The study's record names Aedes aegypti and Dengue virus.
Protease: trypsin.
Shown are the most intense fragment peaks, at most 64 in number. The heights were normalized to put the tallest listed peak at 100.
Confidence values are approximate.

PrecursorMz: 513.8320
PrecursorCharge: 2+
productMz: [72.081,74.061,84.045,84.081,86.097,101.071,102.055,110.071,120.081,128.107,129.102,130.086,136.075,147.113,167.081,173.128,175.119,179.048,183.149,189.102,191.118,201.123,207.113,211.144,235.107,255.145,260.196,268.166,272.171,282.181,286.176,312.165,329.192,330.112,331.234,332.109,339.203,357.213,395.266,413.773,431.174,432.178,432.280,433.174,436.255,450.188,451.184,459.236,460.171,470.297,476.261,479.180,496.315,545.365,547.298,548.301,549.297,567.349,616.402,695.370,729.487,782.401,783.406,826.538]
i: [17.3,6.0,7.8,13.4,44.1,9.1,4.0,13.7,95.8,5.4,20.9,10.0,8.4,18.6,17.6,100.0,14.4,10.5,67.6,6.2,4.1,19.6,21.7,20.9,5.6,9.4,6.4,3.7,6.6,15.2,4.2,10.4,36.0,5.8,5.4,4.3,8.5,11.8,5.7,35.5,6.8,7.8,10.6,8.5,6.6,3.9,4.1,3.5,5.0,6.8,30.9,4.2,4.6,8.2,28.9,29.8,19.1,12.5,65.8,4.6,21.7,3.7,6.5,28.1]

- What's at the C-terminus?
  Residue: lysine (K).

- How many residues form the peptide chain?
  Number of residues: 10.

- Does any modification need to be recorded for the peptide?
  No reportable modification.

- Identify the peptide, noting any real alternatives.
  TVPIALTAIK
Match confidence: 0.99
Also possible: -

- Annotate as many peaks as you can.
  147.11 is y1 | 260.20 is y2 | 331.23 is y3 | 432.28 is y4 | 545.37 is y5 | 616.40 is y6 | 729.49 is y7 | 826.54 is y8 | 413.77 is y8(2+) | 201.12 is b2 | 129.10 is y1-H2O | 130.09 is y1-NH3 | 74.06 is a1 | 173.13 is a2 | 268.17 is ALT-H2O internal | 282.18 is PIA internal | 286.18 is ALT internal | 357.21 is ALTA internal | 395.27 is PIAL internal | 496.32 is PIALT internal | 567.35 is PIALTA internal | 72.08 is Imm-V | 84.08 is Imm-K-NH3 | 86.10 is Imm-L/I

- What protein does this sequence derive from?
  Small ribosomal subunit protein uS13 (AaeL_AAEL009747, Q16UY9, Aedes aegypti), residues 25 to 34.

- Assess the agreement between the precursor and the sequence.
  The error is +0.9 ppm, given a calculated m/z of 513.8315.